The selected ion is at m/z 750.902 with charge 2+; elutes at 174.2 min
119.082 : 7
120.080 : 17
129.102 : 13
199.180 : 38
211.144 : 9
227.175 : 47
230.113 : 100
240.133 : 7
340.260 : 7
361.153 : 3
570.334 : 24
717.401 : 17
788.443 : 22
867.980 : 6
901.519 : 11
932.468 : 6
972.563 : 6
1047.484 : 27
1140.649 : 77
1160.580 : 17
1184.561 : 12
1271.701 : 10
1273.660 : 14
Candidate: TQMPAALAFPLQGR
Match confidence: 0.99
Mods: none
Theoretical neutral mass: 1499.7919 Da
Intensity explained: 61%
Bonds covered: 7 of 13
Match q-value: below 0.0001
Organism: Pseudomonas putida
Observed mass: 1499.789 Da
Stretches of unproven order: T1-Q2, P4-A5, P10-R14
Ion assignments: 570.334 = y5; 717.401 = y6; 788.443 = y7; 901.519 = y8; 972.563 = y9; 1140.649 = y11; 1271.701 = y12; 230.113 = b2; 361.153 = b3; 211.144 = int PL; 240.133 = int PAA; 120.080 = imm. F

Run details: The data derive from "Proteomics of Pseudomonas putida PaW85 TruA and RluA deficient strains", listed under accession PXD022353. The sample analysed here came from Pseudomonas putida KT2440. The sample: strain: PaW85 (KT2440 isogenic); material: whole cells; genotype: wild type; medium: M9 glucose + casamino acids; time: mid-log phase. Cleaved with trypsin. Mass spectrometer: LTQ Orbitrap XL.